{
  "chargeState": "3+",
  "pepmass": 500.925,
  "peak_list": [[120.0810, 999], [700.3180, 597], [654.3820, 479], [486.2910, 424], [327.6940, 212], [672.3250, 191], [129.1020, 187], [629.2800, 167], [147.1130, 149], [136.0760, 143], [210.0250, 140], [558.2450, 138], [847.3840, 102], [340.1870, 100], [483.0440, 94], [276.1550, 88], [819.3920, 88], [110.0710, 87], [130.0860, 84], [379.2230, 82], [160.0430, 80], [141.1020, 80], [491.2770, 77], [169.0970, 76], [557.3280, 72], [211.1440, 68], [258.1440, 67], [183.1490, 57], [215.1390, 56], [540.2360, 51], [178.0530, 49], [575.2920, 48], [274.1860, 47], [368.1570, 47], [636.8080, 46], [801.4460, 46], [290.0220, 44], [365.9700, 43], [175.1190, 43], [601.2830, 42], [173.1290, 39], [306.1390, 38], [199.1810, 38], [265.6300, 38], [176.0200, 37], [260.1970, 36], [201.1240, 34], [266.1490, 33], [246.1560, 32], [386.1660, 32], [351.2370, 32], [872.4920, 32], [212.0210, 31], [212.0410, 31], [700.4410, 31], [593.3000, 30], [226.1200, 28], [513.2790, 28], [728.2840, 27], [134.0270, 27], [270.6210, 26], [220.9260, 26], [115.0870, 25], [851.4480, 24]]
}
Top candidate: C(+57.02)KVN(-17.03)SGAFPAPIEK
ID confidence: medium
Also possible: none
Neutral mass: 1499.753 Da
Fragment annotation:
| m/z | ion |
|---|---|
| 120.0810 | imm. F |
| 129.1020 | y1-H2O |
| 130.0860 | y1-NH3 |
| 141.1020 | int. PA-CO |
| 147.1130 | y1 |
| 169.0970 | int. PA |
| 183.1490 | int. PI-CO |
| 211.1440 | int. PI |
| 258.1440 | y2-H2O |
| 266.1490 | int. PAP |
| 276.1550 | y2 |
| 306.1390 | b6-H2O^2+ |
| 327.6940 | y6^2+ |
| 340.1870 | int. PIE |
| 486.2910 | y4 |
| 557.3280 | y5 |
| 629.2800 | b6 |
| 654.3820 | y6 |
| 700.3180 | b7 |
| 801.4460 | y7 |
| 847.3840 | b8 |
| 872.4920 | y8 |

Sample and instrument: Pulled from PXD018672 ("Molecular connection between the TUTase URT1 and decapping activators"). This sample is of Arabidopsis thaliana origin. The protease used was trypsin.